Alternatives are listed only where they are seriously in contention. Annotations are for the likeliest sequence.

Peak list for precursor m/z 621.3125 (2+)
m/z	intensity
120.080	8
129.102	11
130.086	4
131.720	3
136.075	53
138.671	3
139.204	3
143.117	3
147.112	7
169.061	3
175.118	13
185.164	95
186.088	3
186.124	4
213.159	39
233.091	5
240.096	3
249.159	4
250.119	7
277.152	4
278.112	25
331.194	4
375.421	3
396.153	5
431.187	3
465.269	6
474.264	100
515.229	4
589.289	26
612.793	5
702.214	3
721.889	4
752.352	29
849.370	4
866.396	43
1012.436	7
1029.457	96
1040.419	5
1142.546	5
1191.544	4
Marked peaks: y4 = 474.264; y8 = 1029.457; a2 = 185.164; Y immonium = 136.075; y7 = 866.396; b2 = 213.159; y6 = 752.352; y5 = 589.289; int YN = 278.112; y1 = 175.118; y8-17 = 1012.436; int YN-28 = 250.119; precursor-17^2 = 612.793; y9 = 1142.546; int IY = 277.152; int IY-28 = 249.159; y7-17 = 849.370; y8^2 = 515.229
Likeliest peptide: VIYNYDPTTR (99%)
Molecular formula: C56H84N14O18; Calculated mass: 1240.6088 Da; Precursor mass error: +1.3 ppm; Explained intensity: 85%; Bonds covered: 7 of 9; From protein: Histone deacetylase 6 (hda-6, Q20296); Location: 388-397; Precursor neutral mass: 1240.610 Da

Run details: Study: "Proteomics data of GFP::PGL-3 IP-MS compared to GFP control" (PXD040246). The sample is from Caenorhabditis elegans. Sample conditions: material: embryos; treatment: heat stress (26 °C); extract: GFP-Trap immunoprecipitation. Protein cleavage by trypsin. The mass spectrometer used was Orbitrap Exploris 480, with HCD as the fragmentation method.